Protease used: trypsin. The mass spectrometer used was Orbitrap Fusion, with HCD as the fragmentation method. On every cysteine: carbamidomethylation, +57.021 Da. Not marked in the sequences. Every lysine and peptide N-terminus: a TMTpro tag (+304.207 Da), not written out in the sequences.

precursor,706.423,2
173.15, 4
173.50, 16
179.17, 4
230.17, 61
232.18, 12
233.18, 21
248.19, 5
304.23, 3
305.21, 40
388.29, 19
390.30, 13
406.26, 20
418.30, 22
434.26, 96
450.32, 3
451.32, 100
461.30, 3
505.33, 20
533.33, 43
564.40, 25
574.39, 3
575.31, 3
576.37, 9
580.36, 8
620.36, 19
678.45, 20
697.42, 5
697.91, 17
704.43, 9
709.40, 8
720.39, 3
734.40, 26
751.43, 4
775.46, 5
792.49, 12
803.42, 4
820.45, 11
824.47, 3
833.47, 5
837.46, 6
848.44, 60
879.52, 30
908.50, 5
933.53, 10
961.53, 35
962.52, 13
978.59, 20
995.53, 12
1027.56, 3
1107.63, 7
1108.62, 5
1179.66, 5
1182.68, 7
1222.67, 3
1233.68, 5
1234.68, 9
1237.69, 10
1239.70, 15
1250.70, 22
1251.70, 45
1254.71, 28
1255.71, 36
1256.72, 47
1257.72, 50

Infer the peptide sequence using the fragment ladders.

Neutral precursor mass: 1410.831 Da, from m/z 706.423 at charge 2+.

y series, reading in from the C-terminus, initial value water plus a proton (19.018):
y1 451.32: +432.30 = K(+304.21)
y2 564.40: +113.08 = L/I
y3 678.45: +114.05 = N
y4 792.49: +114.04 = N
y5 879.52: +87.03 = S
y6 978.59: +99.07 = V
The gap from the last y ion to the whole peptide (MH+) is 433.25, which corresponds to E with the terminal +304.21

b ladder (N-terminus first), start = proton (1.007):
b1 434.26: +433.25 = E with the terminal +304.21
b2 533.33: +99.07 = V
b3 620.36: +87.03 = S
b4 734.40: +114.04 = N
b5 848.44: +114.04 = N
b6 961.53: +113.09 = L/I
Whole peptide (MH+, less water) minus the last b ion: 432.30 = K(+304.21)

Record: peptide EVSNNIK, matched; mass 1410.833 Da, calculated. The steps do not tell L from I, so the letters chosen there are not shown by the ladders.

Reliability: secure
Labelled peaks: 451.32 y1+; 434.26 b1+; 848.44 b5+; 533.33 b2+; 305.21 cleaved tag; 961.53 b6+; 879.52 y5+; 734.40 b4+; 564.40 y2+; 505.33 a2+; 678.45 y3+; 978.59 y6+; 406.26 a1+; 620.36 b3+; 697.91 prec-NH3++; 792.49 y4+; 820.45 a5+; 933.53 a6+; 697.42 prec-H2O++; 775.46 y4-NH3+